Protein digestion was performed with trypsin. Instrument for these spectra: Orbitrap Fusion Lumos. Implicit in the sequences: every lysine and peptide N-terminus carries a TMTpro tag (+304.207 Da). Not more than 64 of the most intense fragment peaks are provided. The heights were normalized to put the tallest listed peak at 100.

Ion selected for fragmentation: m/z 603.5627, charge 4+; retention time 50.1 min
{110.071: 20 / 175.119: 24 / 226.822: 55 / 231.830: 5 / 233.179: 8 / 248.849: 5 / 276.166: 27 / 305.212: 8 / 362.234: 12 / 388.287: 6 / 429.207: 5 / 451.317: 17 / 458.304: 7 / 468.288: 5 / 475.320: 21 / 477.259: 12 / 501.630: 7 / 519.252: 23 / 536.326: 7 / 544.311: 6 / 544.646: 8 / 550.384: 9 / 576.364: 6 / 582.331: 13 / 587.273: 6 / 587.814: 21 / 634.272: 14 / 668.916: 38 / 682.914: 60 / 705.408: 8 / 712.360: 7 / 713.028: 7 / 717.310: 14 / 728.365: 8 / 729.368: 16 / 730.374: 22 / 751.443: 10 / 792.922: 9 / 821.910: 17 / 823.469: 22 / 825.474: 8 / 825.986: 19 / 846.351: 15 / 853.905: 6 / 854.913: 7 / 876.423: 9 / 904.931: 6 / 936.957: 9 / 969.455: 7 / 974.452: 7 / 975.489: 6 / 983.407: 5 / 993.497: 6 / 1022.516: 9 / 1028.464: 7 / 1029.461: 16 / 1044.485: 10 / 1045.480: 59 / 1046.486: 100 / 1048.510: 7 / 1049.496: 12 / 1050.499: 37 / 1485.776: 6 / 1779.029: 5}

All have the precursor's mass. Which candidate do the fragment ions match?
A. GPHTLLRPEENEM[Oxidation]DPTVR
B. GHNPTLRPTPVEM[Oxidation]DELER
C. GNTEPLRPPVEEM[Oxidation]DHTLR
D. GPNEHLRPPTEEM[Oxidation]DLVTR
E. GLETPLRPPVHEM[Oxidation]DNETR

Candidate E: GLETPLRPPVHEM[Oxidation]DNETR. The counts of b and y ions that match are 2 for A, 2 for B, 2 for C, 4 for D and 11 for E.

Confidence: 98%
Fragment annotation: {"175.119": "y1 +R", "276.166": "y2 +T", "519.252": "y4 +NE", "634.272": "y5 +D", "362.234": "b1 +G", "475.320": "b2 +L", "705.408": "b4 +ET", "536.326": "b7^2 +PLR", "682.914": "b10^2 +PPV", "751.443": "b11^2 +H", "544.311": "b12^3 +E", "717.310": "y6-64", "846.351": "y7-64", "576.364": "a3", "468.288": "TPLR internal", "110.071": "H immonium", "305.212": "intact tag", "544.646": "b12^3 isotope"}